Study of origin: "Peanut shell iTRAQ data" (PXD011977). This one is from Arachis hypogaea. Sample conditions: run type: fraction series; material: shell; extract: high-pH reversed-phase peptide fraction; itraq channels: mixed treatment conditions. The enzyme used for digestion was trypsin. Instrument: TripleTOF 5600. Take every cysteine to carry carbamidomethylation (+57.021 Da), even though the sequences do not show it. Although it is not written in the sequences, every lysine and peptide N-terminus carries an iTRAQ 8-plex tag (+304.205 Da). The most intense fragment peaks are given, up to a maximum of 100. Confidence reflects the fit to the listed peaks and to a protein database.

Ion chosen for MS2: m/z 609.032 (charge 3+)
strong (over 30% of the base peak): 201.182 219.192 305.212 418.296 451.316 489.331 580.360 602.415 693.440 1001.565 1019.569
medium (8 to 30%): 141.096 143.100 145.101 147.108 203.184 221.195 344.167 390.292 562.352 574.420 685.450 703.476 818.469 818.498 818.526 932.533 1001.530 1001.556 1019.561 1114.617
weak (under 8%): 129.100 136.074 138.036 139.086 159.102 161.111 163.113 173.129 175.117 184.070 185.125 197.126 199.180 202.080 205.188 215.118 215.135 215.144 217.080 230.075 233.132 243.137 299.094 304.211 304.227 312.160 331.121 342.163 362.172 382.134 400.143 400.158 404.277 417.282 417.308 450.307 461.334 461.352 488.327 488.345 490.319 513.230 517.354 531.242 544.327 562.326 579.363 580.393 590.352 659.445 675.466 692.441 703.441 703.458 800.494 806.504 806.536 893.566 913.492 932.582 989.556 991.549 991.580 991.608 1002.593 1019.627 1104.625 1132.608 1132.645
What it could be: {"IALTDNSIIEK": "99%"}
Formula: C67[13C]14H141N19[15N]2O25
Calculated monoisotopic mass: 1824.0818 Da
Cleavages seen: 10 of 10
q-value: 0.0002
Order not shown by the fragments: none
Peak annotations:
m/z 451.316: y1 +K
m/z 580.360: y2 +E
m/z 693.440: y3 +I
m/z 806.536: y4 +I
m/z 893.566: y5 +S
m/z 418.296: b1 +I
m/z 489.331: b2 +A
m/z 602.415: b3 +L
m/z 703.458: b4 +T
m/z 818.498: b5 +D
m/z 932.533: b6 +N
m/z 1019.569: b7 +S
m/z 1132.645: b8 +I
m/z 562.352: y2-H2O
m/z 1104.625: y7-H2O
m/z 685.450: b4-H2O
m/z 800.494: b5-H2O
m/z 1001.556: b7-H2O
m/z 461.334: a2
m/z 574.420: a3
m/z 675.466: a4
m/z 184.070: internal NS-H2O
m/z 202.080: internal NS
m/z 217.080: internal TD
m/z 230.075: internal DN
m/z 305.212: whole tag